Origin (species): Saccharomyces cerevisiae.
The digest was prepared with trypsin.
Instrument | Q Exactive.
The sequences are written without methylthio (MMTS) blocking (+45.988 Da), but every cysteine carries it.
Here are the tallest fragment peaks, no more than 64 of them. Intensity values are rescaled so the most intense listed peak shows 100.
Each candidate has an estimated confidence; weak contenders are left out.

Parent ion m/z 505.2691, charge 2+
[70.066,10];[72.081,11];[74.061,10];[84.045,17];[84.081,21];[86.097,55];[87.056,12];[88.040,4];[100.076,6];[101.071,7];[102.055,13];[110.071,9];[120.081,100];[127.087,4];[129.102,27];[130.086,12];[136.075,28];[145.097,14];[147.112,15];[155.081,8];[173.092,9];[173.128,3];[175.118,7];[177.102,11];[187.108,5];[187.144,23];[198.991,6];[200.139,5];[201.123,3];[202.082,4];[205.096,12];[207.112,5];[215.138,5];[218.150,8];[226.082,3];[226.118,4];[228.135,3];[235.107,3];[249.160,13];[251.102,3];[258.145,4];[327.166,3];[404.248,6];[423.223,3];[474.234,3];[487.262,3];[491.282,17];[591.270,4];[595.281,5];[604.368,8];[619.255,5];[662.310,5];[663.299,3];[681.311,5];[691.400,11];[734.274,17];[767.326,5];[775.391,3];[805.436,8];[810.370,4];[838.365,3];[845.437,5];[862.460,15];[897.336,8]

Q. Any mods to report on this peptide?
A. No reportable modification.

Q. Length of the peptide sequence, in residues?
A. It has 10 residues.

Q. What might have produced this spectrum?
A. FGNSISSVAK (99%)

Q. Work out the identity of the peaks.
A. 147.112 y1 +K, 218.150 y2 +A, 404.248 y4 +SV, 491.282 y5 +S, 604.368 y6 +I, 691.400 y7 +S, 805.436 y8 +N, 862.460 y9 +G, 205.096 b2 +FG, 129.102 y1-H2O, 130.086 y1-NH3, 200.139 y2-H2O, 201.123 y2-NH3, 845.437 y9-NH3, 423.223 y9-NH3^2+, 177.102 a2, 187.108 internal-SV, 202.082 internal-NS, 258.145 internal-SVA, 72.081 imm V, 84.081 imm K-NH3, 86.097 imm L/I, 87.056 imm N, 120.081 imm F

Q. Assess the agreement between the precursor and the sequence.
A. Computed m/z 505.2693, giving -0.4 ppm error.

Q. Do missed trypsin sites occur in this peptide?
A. There are none.

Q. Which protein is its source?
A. Mitochondrial glycine transporter YMC1 (YMC1, P32331), residues 257 to 266.

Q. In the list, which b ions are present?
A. b2.